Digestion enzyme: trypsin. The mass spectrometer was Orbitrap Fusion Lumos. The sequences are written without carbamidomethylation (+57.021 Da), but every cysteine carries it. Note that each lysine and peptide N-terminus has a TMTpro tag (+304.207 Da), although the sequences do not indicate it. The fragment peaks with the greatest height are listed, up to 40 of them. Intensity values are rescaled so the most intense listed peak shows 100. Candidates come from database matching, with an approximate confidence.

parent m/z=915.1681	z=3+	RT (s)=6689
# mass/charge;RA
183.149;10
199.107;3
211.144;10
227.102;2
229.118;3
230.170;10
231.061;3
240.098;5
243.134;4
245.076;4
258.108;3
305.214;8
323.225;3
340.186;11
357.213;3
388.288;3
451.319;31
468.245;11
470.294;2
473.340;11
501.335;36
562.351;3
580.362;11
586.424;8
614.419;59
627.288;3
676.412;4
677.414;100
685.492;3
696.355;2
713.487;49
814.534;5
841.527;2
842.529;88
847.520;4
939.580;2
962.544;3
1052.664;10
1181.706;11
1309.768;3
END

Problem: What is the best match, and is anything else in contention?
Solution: PVIVEPLEQLDDEDGLPEK (prob. 0.99)

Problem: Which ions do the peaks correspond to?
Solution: 677.41 -> y(3) | 842.53 -> b(5) | 614.42 -> b(3) | 713.49 -> b(4) | 501.34 -> b(2) | 451.32 -> y(1) | 580.36 -> y(2) | 468.25 -> int(PLEQ) | 340.19 -> int(EPL) | 473.34 -> a(2) | 1181.71 -> b(8) | 211.14 -> int(PL) | 183.15 -> int(PL-CO) | 1052.66 -> b(7) | 305.21 -> whole tag | 586.42 -> a(3) | 814.53 -> a(5) | 240.10 -> int(EQ-H2O) | 245.08 -> int(DE) | 847.52 -> y(5) | 243.13 -> int(LE) | 258.11 -> int(EQ) | 229.12 -> int(VE) | 1309.77 -> b(9) | 231.06 -> int(DD) | 685.49 -> a(4) | 962.54 -> y(6) | 562.35 -> y(2)-H2O | 199.11 -> int(EP-CO) | 696.36 -> int(PLEQLD) | 227.10 -> int(EP) | 939.58 -> b(6)